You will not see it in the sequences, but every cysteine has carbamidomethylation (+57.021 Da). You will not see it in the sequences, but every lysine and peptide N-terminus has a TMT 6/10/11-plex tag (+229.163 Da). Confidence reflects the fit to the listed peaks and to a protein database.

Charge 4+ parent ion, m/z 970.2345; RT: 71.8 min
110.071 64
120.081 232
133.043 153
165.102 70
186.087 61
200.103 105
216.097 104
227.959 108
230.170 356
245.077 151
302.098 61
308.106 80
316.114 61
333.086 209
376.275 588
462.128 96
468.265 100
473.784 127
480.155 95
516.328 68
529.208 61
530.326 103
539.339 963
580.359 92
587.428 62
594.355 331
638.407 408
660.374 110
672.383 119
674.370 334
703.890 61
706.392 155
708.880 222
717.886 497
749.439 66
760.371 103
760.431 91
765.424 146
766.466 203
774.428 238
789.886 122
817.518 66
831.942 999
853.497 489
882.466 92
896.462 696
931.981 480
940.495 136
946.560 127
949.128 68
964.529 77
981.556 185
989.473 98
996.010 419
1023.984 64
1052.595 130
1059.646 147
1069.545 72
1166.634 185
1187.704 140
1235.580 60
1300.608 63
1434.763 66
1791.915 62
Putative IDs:
1. KTEELQCSIDEAQFCGDELNAQSQVYK (99%)
Modified residues: only the fixed ones | Calculated monoisotopic mass: 3876.9119 Da | Error: -0.8 ppm | Share of listed intensity explained: 85% | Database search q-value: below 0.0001 | Residues whose order the peaks leave open: T2-E3, C15-D17, E18-L19
Labelled peaks:
120.081  immonium F
133.043  immonium C(cam)
186.087  int NA
200.103  int AQ
216.097  int QS
230.170  tag ion
245.077  int DE
302.098  int GDE
308.106  int FC
316.114  int DEA
333.086  int CGD
376.275  y1
462.128  int CGDE
473.784  b4++
480.155  int FCGD
530.326  b5++
539.339  y2
587.428  b1
594.355  b6++
638.407  y3
674.370  b7++
708.880  b8-H2O++
717.886  b8++
749.439  y4-NH3
765.424  b9-H2O++
766.466  y4
774.428  b9++
817.518  b3
831.942  b10++
853.497  y5
896.462  b11++
931.981  b12++
946.560  b4
964.529  y6-NH3
981.556  y6
996.010  b13++
1052.595  y7
1059.646  b5
1069.545  b14++
1166.634  y8
1187.704  b6
1235.580  b17++
1434.763  b8
1791.915  b11

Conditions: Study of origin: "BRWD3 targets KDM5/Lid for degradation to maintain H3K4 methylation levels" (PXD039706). Sample source (organism): Drosophila melanogaster. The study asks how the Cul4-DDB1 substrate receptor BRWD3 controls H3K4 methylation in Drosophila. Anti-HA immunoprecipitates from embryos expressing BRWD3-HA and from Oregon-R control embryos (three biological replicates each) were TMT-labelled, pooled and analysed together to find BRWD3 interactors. Sample conditions: material: embryos; time: 18-24 h after egg laying; extract: anti-HA immunoprecipitation; mixed conditions: BRWD3-HA IP and Oregon-R control IP, 3 replicates each. Peptides were generated by digestion with trypsin. The peptide ions were fragmented by HCD; the mass spectrometer was Orbitrap Fusion.